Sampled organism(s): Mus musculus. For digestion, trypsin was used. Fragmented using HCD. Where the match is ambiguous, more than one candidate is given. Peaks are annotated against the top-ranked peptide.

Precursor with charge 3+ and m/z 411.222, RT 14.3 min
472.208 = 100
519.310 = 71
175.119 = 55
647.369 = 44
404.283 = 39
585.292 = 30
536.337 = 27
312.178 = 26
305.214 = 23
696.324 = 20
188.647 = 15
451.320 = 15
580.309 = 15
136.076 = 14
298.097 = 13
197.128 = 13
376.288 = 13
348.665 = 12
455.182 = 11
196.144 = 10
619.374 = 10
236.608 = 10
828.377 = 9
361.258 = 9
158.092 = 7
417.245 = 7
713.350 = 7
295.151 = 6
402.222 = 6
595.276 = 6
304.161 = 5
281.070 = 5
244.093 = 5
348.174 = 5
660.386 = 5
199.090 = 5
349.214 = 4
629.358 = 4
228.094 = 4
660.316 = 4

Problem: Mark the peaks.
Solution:
175.119  y1 +R
312.178  y2 +H
472.208  y3 +C[+57.0215]
236.608  y3++
585.292  y4 +I
713.350  y5 +Q
828.377  y6 +D
404.283  b1 +[+304.2071]-V
519.310  b2 +D
647.369  b3 +Q
158.092  y1-NH3
295.151  y2-NH3
455.182  y3-NH3
228.094  y3-NH3++
696.324  y5-NH3
348.665  y5-NH3++
629.358  b3-H2O
376.288  a1
619.374  a3
244.093  internal-DQ
298.097  internal-C[+57.0215]H
305.214  whole tag

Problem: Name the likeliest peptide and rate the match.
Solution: [+304.2071]-VDQIC[+57.0215]HR, 0.99

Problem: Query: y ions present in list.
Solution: y1, y2, y3, y4, y5 and y6.

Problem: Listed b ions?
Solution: b1, b2 and b3.